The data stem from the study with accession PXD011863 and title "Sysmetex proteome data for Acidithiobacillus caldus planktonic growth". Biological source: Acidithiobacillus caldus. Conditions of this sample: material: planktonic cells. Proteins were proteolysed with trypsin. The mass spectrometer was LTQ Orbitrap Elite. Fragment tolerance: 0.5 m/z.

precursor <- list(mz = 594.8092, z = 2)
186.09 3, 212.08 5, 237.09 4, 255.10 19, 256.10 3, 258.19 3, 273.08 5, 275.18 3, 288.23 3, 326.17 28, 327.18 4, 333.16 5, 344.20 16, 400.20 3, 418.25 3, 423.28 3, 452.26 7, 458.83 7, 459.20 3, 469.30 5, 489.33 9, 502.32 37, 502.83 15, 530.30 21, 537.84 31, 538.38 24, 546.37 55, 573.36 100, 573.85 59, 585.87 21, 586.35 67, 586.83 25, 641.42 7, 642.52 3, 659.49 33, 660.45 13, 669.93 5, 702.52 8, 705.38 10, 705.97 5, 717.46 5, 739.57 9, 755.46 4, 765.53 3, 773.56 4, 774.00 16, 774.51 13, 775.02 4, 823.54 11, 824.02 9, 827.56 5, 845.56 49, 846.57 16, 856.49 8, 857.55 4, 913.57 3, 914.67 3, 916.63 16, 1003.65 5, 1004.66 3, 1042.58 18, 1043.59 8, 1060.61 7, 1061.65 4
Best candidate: [Carbamyl]-AASAWIGRGEK 90%
PTMs: carbamylation on the N-terminus; Formula: C51H81N17O16; Intensity explained: 50%; Cleavages seen: 10 of 10; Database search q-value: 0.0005; Protein match: Fructose-1,6-bisphosphatase (BAE27_14775, A0A1E7YJ03); Species: Acidithiobacillus caldus; Measured neutral mass: 1187.604 Da; Residues the ladder does not order: none
Fragment matches: 546.37 = y5; 845.56 = y7; 502.32 = y9++; 659.49 = y6; 537.84 = y10++; 326.17 = b4-H2O; 585.87 = precursor-H2O++; 530.30 = b5; 255.10 = b3-H2O; 1042.58 = b10; 916.63 = y8; 344.20 = b4; 846.57 = y7 13C; 660.45 = y6 13C; 489.33 = y4; 1043.59 = b10 13C; 856.49 = b8; 458.83 = y8++; 641.42 = y6-H2O; 1003.65 = y9; 273.08 = b3; 333.16 = y3; 827.56 = y7-H2O; 857.55 = b8 13C; 423.28 = y7++; 258.19 = y2-H2O; 913.57 = b9; 186.09 = b2; 1004.66 = y9 13C